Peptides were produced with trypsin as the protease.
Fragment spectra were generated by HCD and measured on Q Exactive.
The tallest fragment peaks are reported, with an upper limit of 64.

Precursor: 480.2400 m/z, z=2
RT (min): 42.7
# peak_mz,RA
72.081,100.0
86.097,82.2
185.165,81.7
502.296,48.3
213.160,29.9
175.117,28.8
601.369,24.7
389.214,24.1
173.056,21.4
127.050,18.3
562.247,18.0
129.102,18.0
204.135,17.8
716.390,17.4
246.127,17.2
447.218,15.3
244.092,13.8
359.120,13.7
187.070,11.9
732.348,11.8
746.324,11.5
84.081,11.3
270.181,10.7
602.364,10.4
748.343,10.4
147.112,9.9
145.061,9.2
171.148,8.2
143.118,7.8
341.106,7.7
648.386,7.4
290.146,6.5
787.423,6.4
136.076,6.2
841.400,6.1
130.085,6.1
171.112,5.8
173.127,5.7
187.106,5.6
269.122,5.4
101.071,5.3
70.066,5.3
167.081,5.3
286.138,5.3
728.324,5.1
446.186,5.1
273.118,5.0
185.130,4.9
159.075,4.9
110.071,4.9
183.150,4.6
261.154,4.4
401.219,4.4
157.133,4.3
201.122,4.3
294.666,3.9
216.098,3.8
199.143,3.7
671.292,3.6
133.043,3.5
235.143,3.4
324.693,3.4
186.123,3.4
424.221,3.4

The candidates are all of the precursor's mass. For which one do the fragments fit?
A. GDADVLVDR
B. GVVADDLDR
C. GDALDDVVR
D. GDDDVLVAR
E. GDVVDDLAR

A, GDADVLVDR. Ion types: b and y; matched: 10 for A, 2 for B, 5 for C, 3 for D and 3 for E.

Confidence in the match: 0.99
Fragment matches: imm. V (72.08), imm. L/I (86.10), internal-VL-CO (185.17), y4 (502.30), internal-VL (213.16), y1 (175.12), y5 (601.37), y3 (389.21), b2 (173.06), y6 (716.39), b3 (244.09), b4 (359.12), internal-DA (187.07), a2 (145.06), b4-H2O (341.11), y2 (290.15), y7 (787.42), internal-ADV (286.14), y2-NH3 (273.12), internal-DA-CO (159.08), a3 (216.10)